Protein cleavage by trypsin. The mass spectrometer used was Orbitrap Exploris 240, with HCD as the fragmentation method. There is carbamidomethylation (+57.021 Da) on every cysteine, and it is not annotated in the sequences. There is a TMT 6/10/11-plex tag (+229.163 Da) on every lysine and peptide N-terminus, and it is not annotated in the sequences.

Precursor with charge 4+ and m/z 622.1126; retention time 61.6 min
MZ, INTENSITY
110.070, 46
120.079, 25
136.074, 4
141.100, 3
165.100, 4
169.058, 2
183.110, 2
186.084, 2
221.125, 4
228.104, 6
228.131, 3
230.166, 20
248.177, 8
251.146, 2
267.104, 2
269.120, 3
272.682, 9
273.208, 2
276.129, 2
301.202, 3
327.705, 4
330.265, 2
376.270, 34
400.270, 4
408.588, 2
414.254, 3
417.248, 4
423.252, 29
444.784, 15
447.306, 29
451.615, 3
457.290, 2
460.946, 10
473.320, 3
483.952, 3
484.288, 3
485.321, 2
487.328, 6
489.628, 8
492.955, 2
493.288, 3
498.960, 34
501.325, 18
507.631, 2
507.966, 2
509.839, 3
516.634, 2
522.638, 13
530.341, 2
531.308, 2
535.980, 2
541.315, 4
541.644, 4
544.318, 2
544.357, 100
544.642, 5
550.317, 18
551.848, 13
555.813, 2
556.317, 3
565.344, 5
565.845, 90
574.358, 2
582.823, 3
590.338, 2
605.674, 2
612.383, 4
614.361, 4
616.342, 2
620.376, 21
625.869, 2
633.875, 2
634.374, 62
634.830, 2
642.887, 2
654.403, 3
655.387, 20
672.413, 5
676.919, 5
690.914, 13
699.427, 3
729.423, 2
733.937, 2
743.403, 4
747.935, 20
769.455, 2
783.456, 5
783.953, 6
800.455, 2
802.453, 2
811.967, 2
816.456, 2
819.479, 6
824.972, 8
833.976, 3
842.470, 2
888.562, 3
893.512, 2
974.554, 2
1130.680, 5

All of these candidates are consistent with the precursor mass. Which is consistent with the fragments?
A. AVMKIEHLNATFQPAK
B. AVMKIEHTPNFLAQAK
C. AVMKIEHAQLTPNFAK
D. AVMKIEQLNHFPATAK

A, i.e. AVMKIEHLNATFQPAK.

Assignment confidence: 99%
Peaks accounted for:
  110.070 immonium H
  120.079 immonium F
  186.084 internal-NA
  228.131 internal-LN
  230.166 whole tag
  251.146 internal-HL
  267.104 internal-EH
  272.682 y3(2+)
  273.208 a1
  276.129 internal-FQ
  301.202 b1
  376.270 y1
  400.270 b2
  423.252 b7(3+)
  444.784 b4(2+)
  447.306 y2
  460.946 b8(3+)
  498.960 b9(3+)
  501.325 b5(2+)
  522.638 b10(3+)
  531.308 b3
  544.357 y3
  556.317 b11(3+)
  565.845 b6(2+)
  634.374 b7(2+)
  654.403 y4-H2O
  655.387 y4-NH3
  672.413 y4
  690.914 b8(2+)
  747.935 b9(2+)
  783.456 b10(2+)
  783.953 b10(2+) iso1
  802.453 y5-NH3
  819.479 y5
  824.972 b11-H2O(2+)
  833.976 b11(2+)
  888.562 b4
  1130.680 b6